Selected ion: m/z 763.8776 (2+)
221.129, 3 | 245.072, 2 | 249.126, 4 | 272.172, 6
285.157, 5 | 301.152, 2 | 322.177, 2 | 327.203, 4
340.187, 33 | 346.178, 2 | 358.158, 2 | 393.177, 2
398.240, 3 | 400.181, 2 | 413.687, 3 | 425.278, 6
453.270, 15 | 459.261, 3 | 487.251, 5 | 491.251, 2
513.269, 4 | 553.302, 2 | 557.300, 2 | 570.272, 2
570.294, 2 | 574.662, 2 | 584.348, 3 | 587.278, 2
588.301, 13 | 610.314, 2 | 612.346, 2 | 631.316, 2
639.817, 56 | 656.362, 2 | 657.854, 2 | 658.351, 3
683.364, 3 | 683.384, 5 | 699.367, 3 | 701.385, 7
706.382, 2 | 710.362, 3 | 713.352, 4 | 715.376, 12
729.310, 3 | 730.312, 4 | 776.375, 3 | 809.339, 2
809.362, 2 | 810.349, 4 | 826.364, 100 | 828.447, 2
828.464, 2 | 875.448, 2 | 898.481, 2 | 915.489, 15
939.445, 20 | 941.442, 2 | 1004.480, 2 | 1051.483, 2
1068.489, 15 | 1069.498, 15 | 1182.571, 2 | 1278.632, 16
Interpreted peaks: 729.310 [y5]; 826.364 [y6]; 413.687 [y6^2]; 939.445 [y7]; 1068.489 [y8]; 1278.632 [y10]; 639.817 [y10^2]; 713.352 [y11^2]; 249.126 [b2]; 346.178 [b3]; 459.261 [b4]; 588.301 [b5]; 701.385 [b6]; 809.339 [y6-NH3]; 1051.483 [y8-NH3]; 570.294 [b5-H2O]; 683.384 [b6-H2O]; 1069.498 [b9-H2O]; 221.129 [a2]; 322.177 [int. PLE-H2O]; 340.187 [int. PLE]; 453.270 [int. PLEI]
Match: TFPLEIPC(cam)EQHR
Assignment confidence: 0.99
Modifications: carbamidomethylation on C8 | Chemical formula: C67H103N19O20S | Precursor error: +3.9 ppm | Share of listed intensity explained: 71% | Cleavages seen: 7 of 11 | Precursor neutral mass: 1525.741 Da

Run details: The sample analysed here came from Adineta vaga. The sample: material: whole animal soluble protein extract. Protein cleavage by trypsin. The peptides were measured on timsTOF Pro.